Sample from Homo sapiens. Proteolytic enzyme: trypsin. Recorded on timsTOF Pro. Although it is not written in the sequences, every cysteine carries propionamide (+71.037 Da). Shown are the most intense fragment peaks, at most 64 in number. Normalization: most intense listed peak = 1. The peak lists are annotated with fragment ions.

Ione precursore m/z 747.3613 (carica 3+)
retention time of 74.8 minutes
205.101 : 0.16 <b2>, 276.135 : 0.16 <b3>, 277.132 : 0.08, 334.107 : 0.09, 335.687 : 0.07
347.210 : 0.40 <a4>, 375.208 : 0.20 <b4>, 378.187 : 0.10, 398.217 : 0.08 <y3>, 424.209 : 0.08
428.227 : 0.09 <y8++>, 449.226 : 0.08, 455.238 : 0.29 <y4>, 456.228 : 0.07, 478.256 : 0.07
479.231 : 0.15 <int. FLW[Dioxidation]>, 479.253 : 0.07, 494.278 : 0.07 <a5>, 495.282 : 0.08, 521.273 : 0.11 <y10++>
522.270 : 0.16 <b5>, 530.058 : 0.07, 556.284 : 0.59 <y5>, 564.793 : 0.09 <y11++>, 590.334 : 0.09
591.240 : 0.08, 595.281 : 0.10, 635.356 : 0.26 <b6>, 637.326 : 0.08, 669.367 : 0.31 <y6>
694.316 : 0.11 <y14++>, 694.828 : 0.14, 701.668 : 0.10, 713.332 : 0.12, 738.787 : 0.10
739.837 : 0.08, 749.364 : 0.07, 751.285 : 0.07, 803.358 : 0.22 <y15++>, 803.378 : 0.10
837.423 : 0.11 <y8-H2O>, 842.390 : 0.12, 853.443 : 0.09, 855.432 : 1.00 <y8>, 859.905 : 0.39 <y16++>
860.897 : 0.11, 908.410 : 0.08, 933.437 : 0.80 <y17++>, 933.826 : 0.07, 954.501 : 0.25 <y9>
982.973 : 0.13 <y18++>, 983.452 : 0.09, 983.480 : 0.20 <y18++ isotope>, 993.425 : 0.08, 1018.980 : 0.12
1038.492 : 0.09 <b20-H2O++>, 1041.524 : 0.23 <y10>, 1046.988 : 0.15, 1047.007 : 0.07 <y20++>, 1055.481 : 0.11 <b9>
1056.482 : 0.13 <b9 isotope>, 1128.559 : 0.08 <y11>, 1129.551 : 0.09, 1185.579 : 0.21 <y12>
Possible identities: {"FGAVFLW[Dioxidation]DSGSSVGEITGHNK": "90%"}
Modified residues: dioxidation on W7; Theoretical neutral mass: 2239.0546 Da; Precursor error: +3.3 ppm; Cleavages seen: 16 of 20; Protein match: WD repeat-containing protein 1 (WDR1, O75083); Organism: Homo sapiens; Residues the ladder does not order: D8-S9, G14-E15, H19-K21